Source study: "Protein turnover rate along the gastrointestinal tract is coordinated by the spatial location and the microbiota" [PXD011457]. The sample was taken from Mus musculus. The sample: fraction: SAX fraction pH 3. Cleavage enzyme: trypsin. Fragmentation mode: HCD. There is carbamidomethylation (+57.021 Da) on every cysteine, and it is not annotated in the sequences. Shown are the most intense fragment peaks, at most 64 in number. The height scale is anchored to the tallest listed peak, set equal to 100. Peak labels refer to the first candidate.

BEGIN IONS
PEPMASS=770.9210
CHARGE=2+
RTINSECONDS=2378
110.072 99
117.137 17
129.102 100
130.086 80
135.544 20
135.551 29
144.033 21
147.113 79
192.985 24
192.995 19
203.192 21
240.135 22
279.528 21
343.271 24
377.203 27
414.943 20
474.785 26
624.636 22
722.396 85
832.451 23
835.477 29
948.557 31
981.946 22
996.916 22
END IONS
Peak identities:
  147.113 y1
  377.203 y3
  722.396 b6
  835.477 b7
  948.557 b8
  474.785 b8^2
  129.102 y1-H2O
  130.086 y1-NH3
  110.072 imm(H)
Leading candidate: HSRIVELLSETEK
Confidence: 90%
Could also be: none
Mods: none
Elemental formula: C66H113N19O23
Error: +1.2 ppm
Matched intensity: 63%
Bonds covered: 5 of 12
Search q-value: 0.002
Protein: A-kinase anchor protein 9 (Akap9, Q70FJ1)
Species: Mus musculus
Observed mass: 1539.827 Da
Order not shown by the fragments: H1-E6, S9-E10, T11-E12